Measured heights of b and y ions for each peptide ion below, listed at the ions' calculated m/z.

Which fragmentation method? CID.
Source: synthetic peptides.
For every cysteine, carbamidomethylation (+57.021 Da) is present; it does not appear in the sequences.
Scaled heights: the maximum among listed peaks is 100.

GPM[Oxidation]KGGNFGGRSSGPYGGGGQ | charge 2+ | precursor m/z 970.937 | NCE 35
```text
302.117 : 1 <b3>
318.141 : 2 <y4>
375.162 : 10 <y5>
430.212 : 9 <b4>
487.233 : 6 <b5>
538.226 : 4 <y6>
538.259 : 4 <b11++>
540.247 : 1 <y12++>
544.255 : 4 <b6>
568.758 : 1 <y13++>
625.291 : 1 <b13++>
635.278 : 26 <y7>
642.292 : 2 <y14++>
653.802 : 3 <b14++>
658.298 : 9 <b7>
692.300 : 32 <y8>
699.313 : 1 <y15++>
702.328 : 3 <b15++>
756.335 : 3 <y17++>
779.332 : 13 <y9>
783.860 : 29 <b16++>
805.366 : 15 <b8>
812.370 : 29 <b17++>
820.382 : 100 <y18++>
840.881 : 31 <b18++>
862.388 : 32 <b9>
866.364 : 81 <y10>
869.392 : 30 <b19++>
893.900 : 16 <y19++>
897.902 : 67 <b20++>
919.409 : 7 <b10>
942.426 : 17 <y20++>
1022.465 : 8 <y11>
1075.510 : 21 <b11>
1079.486 : 27 <y12>
1136.508 : 76 <y13>
1162.542 : 11 <b12>
1249.574 : 17 <b13>
1283.576 : 42 <y14>
1306.596 : 26 <b14>
1397.619 : 14 <y15>
1403.648 : 2 <b15>
1454.641 : 37 <y16>
1511.662 : 99 <y17>
1566.712 : 9 <b16>
1623.733 : 2 <b17>
1639.757 : 18 <y18>
1680.755 : 1 <b18>
1786.793 : 3 <y19>
1794.798 : 1 <b20>
```

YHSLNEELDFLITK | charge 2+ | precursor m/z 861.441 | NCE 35
```text
248.160 : 3 <y2>
301.130 : 43 <b2>
361.245 : 6 <y3>
388.162 : 8 <b3>
425.258 : 1 <y7++>
437.190 : 1 <b7++>
474.329 : 5 <y4>
489.779 : 1 <y8++>
501.246 : 2 <b4>
551.246 : 1 <b9++>
554.300 : 1 <y9++>
615.289 : 6 <b5>
621.397 : 26 <y5>
624.780 : 1 <b10++>
681.322 : 2 <b11++>
711.380 : 1 <y12++>
736.424 : 10 <y6>
737.864 : 3 <b12++>
744.331 : 8 <b6>
779.909 : 33 <y13++>
788.388 : 2 <b13++>
849.508 : 8 <y7>
873.374 : 4 <b7>
978.551 : 17 <y8>
986.458 : 7 <b8>
1101.485 : 22 <b9>
1107.593 : 15 <y9>
1221.636 : 28 <y10>
1248.553 : 8 <b10>
1334.720 : 27 <y11>
1361.637 : 14 <b11>
1421.752 : 100 <y12>
1474.721 : 16 <b12>
1558.811 : 1 <y13>
1575.769 : 3 <b13>
```

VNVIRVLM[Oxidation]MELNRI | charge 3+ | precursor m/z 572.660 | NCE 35
```text
214.119 : 19 <b2>
258.169 : 1 <y4++>
288.203 : 4 <y2>
313.187 : 9 <b3>
322.690 : 2 <y5++>
341.224 : 3 <b6++>
388.210 : 5 <y6++>
397.766 : 5 <b7++>
402.246 : 23 <y3>
426.271 : 5 <b4>
461.728 : 10 <y7++>
471.284 : 25 <b8++>
515.330 : 85 <y4>
518.270 : 7 <y8++>
536.804 : 26 <b9++>
567.804 : 1 <y9++>
582.372 : 4 <b5>
601.325 : 44 <b10++>
644.373 : 13 <y5>
645.855 : 16 <y10++>
657.867 : 13 <b11++>
681.441 : 3 <b6>
702.397 : 91 <y11++>
714.889 : 8 <b12++>
751.931 : 100 <y12++>
775.413 : 14 <y6>
792.939 : 23 <b13++>
794.525 : 9 <b7>
808.952 : 20 <y13++>
922.448 : 5 <y7>
941.560 : 10 <b8>
1035.533 : 1 <y8>
1072.601 : 1 <b9>
1201.643 : 1 <b10>
```

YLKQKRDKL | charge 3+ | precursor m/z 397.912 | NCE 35
```text
132.102 : 5 <y1>
188.116 : 3 <y3++>
260.197 : 10 <y2>
266.166 : 2 <y4++>
267.158 : 1 <b4++>
277.155 : 12 <b2>
330.214 : 4 <y5++>
375.224 : 24 <y3>
458.290 : 100 <y7++>
466.769 : 29 <b7++>
514.832 : 53 <y8++>
530.817 : 45 <b8++>
531.325 : 21 <y4>
533.308 : 2 <b4>
661.403 : 1 <b5>
787.478 : 2 <y6>
817.504 : 1 <b6>
932.531 : 1 <b7>
```

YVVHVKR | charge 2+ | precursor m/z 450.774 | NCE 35
```text
175.119 : 28 <y1>
250.137 : 1 <b4++>
263.139 : 33 <b2>
270.174 : 25 <y4++>
303.214 : 18 <y2>
319.708 : 100 <y5++>
362.207 : 9 <b3>
369.243 : 21 <y6++>
402.282 : 47 <y3>
499.266 : 10 <b4>
539.341 : 58 <y4>
598.335 : 17 <b5>
638.410 : 80 <y5>
726.430 : 9 <b6>
737.478 : 4 <y6>
```

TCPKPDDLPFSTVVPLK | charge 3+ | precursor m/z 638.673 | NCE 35
```text
260.197 : 2 <y2>
262.086 : 11 <b2>
350.160 : 1 <b6++>
357.250 : 26 <y3>
359.138 : 1 <b3>
372.237 : 1 <y7++>
407.674 : 2 <b7++>
456.318 : 31 <y4>
464.216 : 13 <b8++>
487.233 : 3 <b4>
494.297 : 100 <y9++>
512.742 : 21 <b9++>
550.839 : 3 <y10++>
555.386 : 15 <y5>
584.286 : 2 <b5>
586.276 : 21 <b10++>
608.353 : 2 <y11++>
629.792 : 15 <b11++>
656.434 : 18 <y6>
680.316 : 6 <b12++>
699.313 : 1 <b6>
714.393 : 2 <y13++>
729.850 : 14 <b13++>
743.466 : 22 <y7>
778.440 : 1 <y14++>
779.385 : 31 <b14++>
814.340 : 3 <b7>
826.967 : 52 <y15++>
827.911 : 15 <b15++>
884.453 : 9 <b16++>
890.535 : 15 <y8>
927.424 : 55 <b8>
987.587 : 16 <y9>
1100.671 : 1 <y10>
1171.545 : 1 <b10>
1258.577 : 1 <b11>
```

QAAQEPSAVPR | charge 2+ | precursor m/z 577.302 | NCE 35
```text
175.119 : 2 <y1>
200.103 : 7 <b2>
265.158 : 1 <y5++>
271.140 : 6 <b3>
272.172 : 38 <y2>
313.685 : 1 <y6++>
371.240 : 15 <y3>
399.199 : 4 <b4>
442.235 : 6 <y8++>
442.277 : 6 <y4>
477.754 : 4 <y9++>
513.272 : 1 <y10++>
528.241 : 13 <b5>
529.309 : 5 <y5>
626.362 : 100 <y6>
712.326 : 1 <b7>
755.405 : 26 <y7>
783.363 : 4 <b8>
882.432 : 14 <b9>
883.463 : 13 <y8>
954.500 : 13 <y9>
979.484 : 1 <b10>
1025.537 : 1 <y10>
```

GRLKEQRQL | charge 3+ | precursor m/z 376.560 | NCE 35
```text
132.102 : 9 <y1>
164.111 : 1 <b3++>
208.634 : 1 <y3++>
214.130 : 39 <b2>
228.158 : 12 <b4++>
260.160 : 4 <y2>
272.664 : 3 <y4++>
292.679 : 91 <b5++>
327.214 : 77 <b3>
337.185 : 6 <y5++>
356.709 : 48 <b6++>
401.233 : 16 <y6++>
416.262 : 49 <y3>
434.759 : 51 <b7++>
455.309 : 100 <b4>
457.775 : 38 <y7++>
498.789 : 46 <b8++>
544.320 : 95 <y4>
584.352 : 11 <b5>
673.363 : 29 <y5>
712.410 : 1 <b6>
801.458 : 2 <y6>
914.542 : 1 <y7>
```

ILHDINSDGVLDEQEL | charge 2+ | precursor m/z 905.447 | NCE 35
```text
261.145 : 1 <y2>
364.234 : 2 <b3>
389.203 : 7 <y3>
479.261 : 7 <b4>
483.238 : 1 <b9++>
518.246 : 3 <y4>
532.772 : 1 <b10++>
589.314 : 1 <b11++>
592.345 : 13 <b5>
633.273 : 12 <y5>
646.828 : 3 <b12++>
706.388 : 18 <b6>
711.349 : 8 <b13++>
746.357 : 42 <y6>
775.378 : 21 <b14++>
793.420 : 10 <b7>
839.900 : 91 <b15++>
845.425 : 5 <y7>
848.905 : 4 <y15++>
902.447 : 1 <y8>
908.447 : 4 <b8>
965.469 : 8 <b9>
1017.474 : 7 <y9>
1064.537 : 100 <b10>
1104.505 : 13 <y10>
1177.621 : 81 <b11>
1218.548 : 12 <y11>
1292.648 : 37 <b12>
1331.633 : 2 <y12>
1421.691 : 29 <b13>
1446.659 : 2 <y13>
1549.749 : 15 <b14>
1583.718 : 1 <y14>
1678.792 : 1 <b15>
1696.802 : 1 <y15>
```

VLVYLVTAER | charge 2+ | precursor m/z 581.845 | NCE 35
```text
175.119 : 4 <y1>
213.160 : 38 <b2>
304.162 : 21 <y2>
312.228 : 27 <b3>
344.703 : 1 <y6++>
375.199 : 41 <y3>
426.235 : 1 <y7++>
475.292 : 35 <b4>
475.769 : 35 <y8++>
476.246 : 83 <y4>
532.311 : 2 <y9++>
575.315 : 73 <y5>
588.376 : 14 <b5>
687.444 : 51 <b6>
688.399 : 59 <y6>
788.492 : 26 <b7>
851.462 : 98 <y7>
859.529 : 16 <b8>
950.531 : 100 <y8>
988.571 : 11 <b9>
1063.615 : 2 <y9>
```

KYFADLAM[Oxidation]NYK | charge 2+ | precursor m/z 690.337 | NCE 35
```text
292.166 : 17 <b2>
310.176 : 8 <y2>
369.695 : 1 <b6++>
378.191 : 1 <y6++>
405.213 : 1 <b7++>
424.219 : 13 <y3>
439.234 : 10 <b3>
471.223 : 1 <y8++>
510.271 : 21 <b4>
535.752 : 4 <b9++>
571.254 : 19 <y4>
617.284 : 8 <b10++>
625.298 : 54 <b5>
626.289 : 21 <y10++>
642.292 : 39 <y5>
738.382 : 23 <b6>
755.376 : 70 <y6>
809.419 : 23 <b7>
870.403 : 46 <y7>
941.440 : 56 <y8>
956.455 : 11 <b8>
1070.498 : 18 <b9>
1088.508 : 95 <y9>
1233.561 : 16 <b10>
1251.571 : 100 <y10>
```

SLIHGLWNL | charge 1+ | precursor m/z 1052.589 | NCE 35
```text
314.207 : 1 <b3>
432.224 : 3 <y3>
451.266 : 20 <b4>
508.288 : 29 <b5>
545.308 : 2 <y4>
602.330 : 3 <y5>
621.372 : 92 <b6>
739.389 : 84 <y6>
807.451 : 100 <b7>
852.473 : 25 <y7>
921.494 : 94 <b8>
965.557 : 1 <y8>
```